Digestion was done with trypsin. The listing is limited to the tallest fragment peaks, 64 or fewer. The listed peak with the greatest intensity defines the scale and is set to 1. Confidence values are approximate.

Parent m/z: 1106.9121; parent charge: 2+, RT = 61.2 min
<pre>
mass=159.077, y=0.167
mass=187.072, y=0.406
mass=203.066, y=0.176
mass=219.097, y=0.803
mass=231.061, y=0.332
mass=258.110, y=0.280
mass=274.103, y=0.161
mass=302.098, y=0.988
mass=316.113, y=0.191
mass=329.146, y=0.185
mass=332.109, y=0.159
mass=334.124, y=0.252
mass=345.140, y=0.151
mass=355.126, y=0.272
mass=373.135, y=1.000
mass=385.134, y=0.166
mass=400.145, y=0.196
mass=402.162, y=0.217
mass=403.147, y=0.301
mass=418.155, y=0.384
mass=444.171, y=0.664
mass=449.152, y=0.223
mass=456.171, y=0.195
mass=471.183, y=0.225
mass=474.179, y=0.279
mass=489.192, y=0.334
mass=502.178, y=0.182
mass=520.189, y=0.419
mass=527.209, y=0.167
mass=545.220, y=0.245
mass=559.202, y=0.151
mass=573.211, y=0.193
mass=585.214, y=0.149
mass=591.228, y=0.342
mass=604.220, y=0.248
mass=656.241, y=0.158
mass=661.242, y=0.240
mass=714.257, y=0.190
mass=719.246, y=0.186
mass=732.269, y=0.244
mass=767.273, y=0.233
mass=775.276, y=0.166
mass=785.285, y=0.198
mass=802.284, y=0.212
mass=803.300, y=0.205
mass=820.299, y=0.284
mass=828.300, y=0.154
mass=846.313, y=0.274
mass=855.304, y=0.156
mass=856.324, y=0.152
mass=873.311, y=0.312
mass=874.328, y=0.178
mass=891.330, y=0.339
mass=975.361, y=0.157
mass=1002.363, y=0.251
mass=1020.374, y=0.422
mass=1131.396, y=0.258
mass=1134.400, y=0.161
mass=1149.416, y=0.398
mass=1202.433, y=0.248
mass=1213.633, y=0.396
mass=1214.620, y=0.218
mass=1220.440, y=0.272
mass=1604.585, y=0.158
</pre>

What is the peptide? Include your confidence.
- SDSGAADDTAEEATDDAAADDAE | 0.99

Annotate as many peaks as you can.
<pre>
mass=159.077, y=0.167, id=internal AD-CO
mass=187.072, y=0.406, id=internal AD
mass=203.066, y=0.176, id=b2
mass=219.097, y=0.803, id=y2
mass=231.061, y=0.332, id=internal DD
mass=258.110, y=0.280, id=internal AAD
mass=274.103, y=0.161, id=?
mass=302.098, y=0.988, id=internal ADD
mass=316.113, y=0.191, id=y3-H2O
mass=329.146, y=0.185, id=internal DAAA
mass=332.109, y=0.159, id=internal DDT
mass=334.124, y=0.252, id=y3
mass=345.140, y=0.151, id=?
mass=355.126, y=0.272, id=?
mass=373.135, y=1.000, id=internal AADD
mass=385.134, y=0.166, id=?
mass=400.145, y=0.196, id=b5-H2O
mass=402.162, y=0.217, id=?
mass=403.147, y=0.301, id=internal ADDT
mass=418.155, y=0.384, id=b5
mass=444.171, y=0.664, id=?
mass=449.152, y=0.223, id=y4
mass=456.171, y=0.195, id=?
mass=471.183, y=0.225, id=b6-H2O
mass=474.179, y=0.279, id=?
mass=489.192, y=0.334, id=b6
mass=502.178, y=0.182, id=y5-H2O
mass=520.189, y=0.419, id=y5
mass=527.209, y=0.167, id=?
mass=545.220, y=0.245, id=?
mass=559.202, y=0.151, id=?
mass=573.211, y=0.193, id=y6-H2O
mass=585.214, y=0.149, id=?
mass=591.228, y=0.342, id=y6
mass=604.220, y=0.248, id=b7
mass=656.241, y=0.158, id=?
mass=661.242, y=0.240, id=?
mass=714.257, y=0.190, id=?
mass=719.246, y=0.186, id=b8
mass=732.269, y=0.244, id=?
mass=767.273, y=0.233, id=?
mass=775.276, y=0.166, id=?
mass=785.285, y=0.198, id=?
mass=802.284, y=0.212, id=b9-H2O
mass=803.300, y=0.205, id=?
mass=820.299, y=0.284, id=b9
mass=828.300, y=0.154, id=?
mass=846.313, y=0.274, id=?
mass=855.304, y=0.156, id=?
mass=856.324, y=0.152, id=?
mass=873.311, y=0.312, id=?
mass=874.328, y=0.178, id=?
mass=891.330, y=0.339, id=b10
mass=975.361, y=0.157, id=y10-H2O
mass=1002.363, y=0.251, id=b11-H2O
mass=1020.374, y=0.422, id=b11
mass=1131.396, y=0.258, id=b12-H2O
mass=1134.400, y=0.161, id=?
mass=1149.416, y=0.398, id=b12
mass=1202.433, y=0.248, id=b13-H2O
mass=1213.633, y=0.396, id=?
mass=1214.620, y=0.218, id=?
mass=1220.440, y=0.272, id=?
mass=1604.585, y=0.158, id=b17-H2O
</pre>

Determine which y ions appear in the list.
y2, y3, y4, y5 and y6.